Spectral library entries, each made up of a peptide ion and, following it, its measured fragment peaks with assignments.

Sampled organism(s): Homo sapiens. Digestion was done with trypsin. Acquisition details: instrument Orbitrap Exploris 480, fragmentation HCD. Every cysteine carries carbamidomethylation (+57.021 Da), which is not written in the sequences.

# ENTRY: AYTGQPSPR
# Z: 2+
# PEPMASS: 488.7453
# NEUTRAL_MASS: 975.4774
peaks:
110.071 [25]
127.086 [15]
129.101 [52]
136.075 [48] Imm-Y
147.112 [11]
173.129 [10]
175.118 [17] y1
201.123 [14]
207.112 [58] a2
227.689 [10]
235.107 [24] b2
265.122 [7]
272.170 [8] y2
287.135 [12] int TGQ
308.657 [8]
323.255 [8]
412.204 [9]
443.043 [7]
444.219 [10] y8-H2O(2+)
456.254 [96] y4
479.732 [37]
503.228 [9] b5-H2O
522.723 [7]
570.346 [8]
584.314 [11] y5
641.336 [39] y6
655.819 [21]
656.330 [19]
735.385 [15]
742.381 [100] y7
748.356 [12]
847.432 [10]
862.458 [11]
863.454 [13]
Estimated probability: 99%